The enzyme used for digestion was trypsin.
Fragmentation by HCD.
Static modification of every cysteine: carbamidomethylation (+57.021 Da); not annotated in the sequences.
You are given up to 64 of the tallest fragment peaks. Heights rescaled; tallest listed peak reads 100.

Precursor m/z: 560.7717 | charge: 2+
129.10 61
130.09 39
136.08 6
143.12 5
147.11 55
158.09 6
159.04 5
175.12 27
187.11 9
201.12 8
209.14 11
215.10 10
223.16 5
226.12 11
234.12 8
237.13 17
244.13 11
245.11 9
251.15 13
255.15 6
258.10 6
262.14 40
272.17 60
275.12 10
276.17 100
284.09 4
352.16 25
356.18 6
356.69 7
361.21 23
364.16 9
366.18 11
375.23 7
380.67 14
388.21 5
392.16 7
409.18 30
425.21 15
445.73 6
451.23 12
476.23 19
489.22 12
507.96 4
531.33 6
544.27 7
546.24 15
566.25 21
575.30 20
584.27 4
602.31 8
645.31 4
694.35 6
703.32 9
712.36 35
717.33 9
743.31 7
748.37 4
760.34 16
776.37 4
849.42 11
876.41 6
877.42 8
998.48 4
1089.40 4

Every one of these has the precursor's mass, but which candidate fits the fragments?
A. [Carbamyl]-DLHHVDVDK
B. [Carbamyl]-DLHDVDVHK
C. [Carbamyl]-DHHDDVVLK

Option A: [Carbamyl]-DLHHVDVDK.

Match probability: 99%
Assigned peaks: y1-H2O+ at 129.10 | y1-NH3+ at 130.09 | y1+ at 147.11 | b1+ at 159.04 | a2+ at 244.13 | y2-NH3+ at 245.11 | y2+ at 262.14 | int. HVD at 352.16 | y6++ at 356.69 | y3+ at 361.21 | b6++ at 380.67 | int. LHH at 388.21 | b3+ at 409.18 | y7++ at 425.21 | int. HVDV at 451.23 | y4+ at 476.23 | int. HHVD at 489.22 | b4+ at 546.24 | y5+ at 575.30 | b5+ at 645.31 | y6-H2O+ at 694.35 | y6+ at 712.36 | b6+ at 760.34 | y7+ at 849.42